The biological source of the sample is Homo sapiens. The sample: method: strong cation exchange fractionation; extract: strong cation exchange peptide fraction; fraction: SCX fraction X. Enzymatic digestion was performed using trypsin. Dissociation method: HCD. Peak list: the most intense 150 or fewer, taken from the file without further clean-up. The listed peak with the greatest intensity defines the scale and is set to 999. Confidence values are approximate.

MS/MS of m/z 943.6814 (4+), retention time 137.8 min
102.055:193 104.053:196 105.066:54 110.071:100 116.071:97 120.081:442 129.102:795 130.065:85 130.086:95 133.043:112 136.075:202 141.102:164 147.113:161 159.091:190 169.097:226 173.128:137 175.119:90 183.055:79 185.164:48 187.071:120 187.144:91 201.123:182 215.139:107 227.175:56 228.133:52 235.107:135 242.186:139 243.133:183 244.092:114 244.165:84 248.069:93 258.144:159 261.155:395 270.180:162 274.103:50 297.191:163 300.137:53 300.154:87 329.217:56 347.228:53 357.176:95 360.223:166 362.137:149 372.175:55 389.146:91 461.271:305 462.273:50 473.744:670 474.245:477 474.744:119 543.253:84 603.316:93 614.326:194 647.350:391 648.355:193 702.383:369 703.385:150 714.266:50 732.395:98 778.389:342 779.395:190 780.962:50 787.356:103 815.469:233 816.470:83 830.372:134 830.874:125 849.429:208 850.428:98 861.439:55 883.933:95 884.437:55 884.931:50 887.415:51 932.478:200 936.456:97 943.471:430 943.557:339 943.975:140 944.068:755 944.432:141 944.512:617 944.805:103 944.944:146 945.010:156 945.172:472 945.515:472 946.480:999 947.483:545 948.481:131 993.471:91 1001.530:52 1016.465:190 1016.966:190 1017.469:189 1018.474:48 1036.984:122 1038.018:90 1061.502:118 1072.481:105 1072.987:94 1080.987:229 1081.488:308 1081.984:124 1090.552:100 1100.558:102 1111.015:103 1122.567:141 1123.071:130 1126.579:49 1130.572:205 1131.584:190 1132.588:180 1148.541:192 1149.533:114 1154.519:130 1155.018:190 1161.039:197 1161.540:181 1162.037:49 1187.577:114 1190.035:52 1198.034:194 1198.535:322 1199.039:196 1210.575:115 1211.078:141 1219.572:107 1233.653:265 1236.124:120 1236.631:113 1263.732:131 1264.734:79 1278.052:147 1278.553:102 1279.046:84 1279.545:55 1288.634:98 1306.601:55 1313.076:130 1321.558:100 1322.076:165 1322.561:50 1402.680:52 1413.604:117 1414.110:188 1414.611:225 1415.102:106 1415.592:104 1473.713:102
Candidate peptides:
#1 LKTMEVLEGESC[Carbamidomethyl]SFEC[Carbamidomethyl]VLSHESASDPAMWTVGGK (99%)
Modifications: carbamidomethylation on C12 and carbamidomethylation on C16
Calculated mass: 3770.6936 Da
Precursor error: +0.8 ppm
Backbone bonds with an ion: 25 of 33
Species: Homo sapiens
Neutral mass: 3770.696 Da
Peak identities: immonium E (102.055), immonium M (104.053), immonium H (110.071), immonium F (120.081), y1-H2O (129.102), y1-NH3 (130.086), immonium C(cam) (133.043), int(PA-CO) (141.102), y1 (147.113), immonium W (159.091), int(PA) (169.097), int(LS-CO) (173.128), int(EG) (187.071), int(LS) (201.123), int(LE-CO) (215.139), int(SF) (235.107), b2 (242.186), int(LE) (243.133), int(SC[Carbamidomethyl]) (248.069), int(TVG) (258.144), y3 (261.155), int(GES) (274.103), int(PAM) (300.137), int(LEG) (300.154), y4 (360.223), int(TME) (362.137), int(EC[Carbamidomethyl]V) (389.146), y5 (461.271), y5 isotope (462.273), y9(2+) (473.744), y9(2+) isotope (474.245), y9(2+) 2nd isotope (474.744), b5 (603.316), y6 (647.350), y6 isotope (648.355), b6 (702.383), b6 isotope (703.385), y7 (778.389), y7 isotope (779.395), b7 (815.469), b7 isotope (816.470), y16(2+) (830.372), y16(2+) isotope (830.874), y8 (849.429), y8 isotope (850.428), y18(2+) (936.456), y9 (946.480), y9 isotope (947.483), y9 2nd isotope (948.481), b9 (1001.530), y19(2+) (1016.465), y19(2+) isotope (1016.966), y19(2+) 2nd isotope (1017.469), y10 (1061.502), y20-NH3(2+) (1072.481), y20-NH3(2+) isotope (1072.987), y20(2+) (1080.987), y20(2+) isotope (1081.488), y20(2+) 2nd isotope (1081.984), b10 (1130.572), b10 isotope (1131.584), b10 2nd isotope (1132.588), y11 (1148.541), y21(2+) (1154.519), y21(2+) isotope (1155.018), y22(2+) (1198.034), y22(2+) isotope (1198.535), y22(2+) 2nd isotope (1199.039), y12 (1219.572), y23(2+) (1278.052), y23(2+) isotope (1278.553), y23(2+) 2nd isotope (1279.046), y23(2+) 3rd isotope (1279.545), y13 (1306.601), y24(2+) (1321.558), b25(2+) (1413.604), b25(2+) isotope (1414.110), b25(2+) 2nd isotope (1414.611), b25(2+) 3rd isotope (1415.102)